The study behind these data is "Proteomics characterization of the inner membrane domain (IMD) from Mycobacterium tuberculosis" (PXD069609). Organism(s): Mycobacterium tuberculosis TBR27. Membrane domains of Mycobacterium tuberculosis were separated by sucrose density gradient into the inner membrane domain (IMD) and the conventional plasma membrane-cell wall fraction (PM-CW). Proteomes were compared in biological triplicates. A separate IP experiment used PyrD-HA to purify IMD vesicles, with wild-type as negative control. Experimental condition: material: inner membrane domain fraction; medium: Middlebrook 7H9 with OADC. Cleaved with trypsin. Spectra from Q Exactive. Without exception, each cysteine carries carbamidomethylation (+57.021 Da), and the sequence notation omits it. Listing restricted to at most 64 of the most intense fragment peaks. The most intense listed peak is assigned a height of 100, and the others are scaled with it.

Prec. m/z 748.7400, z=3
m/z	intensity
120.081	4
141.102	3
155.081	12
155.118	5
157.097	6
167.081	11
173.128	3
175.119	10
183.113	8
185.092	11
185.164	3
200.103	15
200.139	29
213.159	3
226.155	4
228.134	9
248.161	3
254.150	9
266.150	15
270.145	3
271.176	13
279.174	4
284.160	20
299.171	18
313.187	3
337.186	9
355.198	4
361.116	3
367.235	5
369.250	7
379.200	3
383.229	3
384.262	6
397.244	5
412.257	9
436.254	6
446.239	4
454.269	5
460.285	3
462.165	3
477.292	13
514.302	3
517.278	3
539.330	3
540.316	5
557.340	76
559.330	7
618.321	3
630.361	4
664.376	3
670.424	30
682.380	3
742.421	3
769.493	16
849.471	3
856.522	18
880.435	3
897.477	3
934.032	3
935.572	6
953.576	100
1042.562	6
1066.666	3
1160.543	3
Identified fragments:
y_1 +R: 175.119
y_4 +TAL: 460.285
y_5 +P: 557.340
y_5 2+: 279.174
y_6 +L: 670.424
y_7 +V: 769.493
y_8 +S: 856.522
y_9 +P: 953.576
y_9 2+: 477.292
y_10 +L: 1066.666
y_20 3+: 682.380
b_3 +AGA: 200.103
b_4 +V: 299.171
b_5 +I: 412.257
b_7 +FA: 630.361
y_2-NH3: 271.176
y_5-H2O: 539.330
y_5-NH3: 540.316
y_9-H2O: 935.572
b_13-H2O: 1160.543
a_5: 384.262
int PS-CO: 157.097
int PS-H2O: 167.081
int PS: 185.092
int VI-CO: 185.164
int VI: 213.159
int GAV: 228.134
int PSV-H2O: 266.150
int PTA: 270.145
int PSV: 284.160
int GGMD: 361.116
int LPTA: 383.229
int LPSV: 397.244
immonium F: 120.081
Putative peptide: AGAVIFATGGMDSLPSVLPTALR
Reliability: high
Molecular formula: C100H166N26O30S; Explained intensity: 73%; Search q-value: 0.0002; Protein: Diglucosylglycerate octanoyltransferase (octT, P71725); Position in protein: 77-99; Taxon: Mycobacterium tuberculosis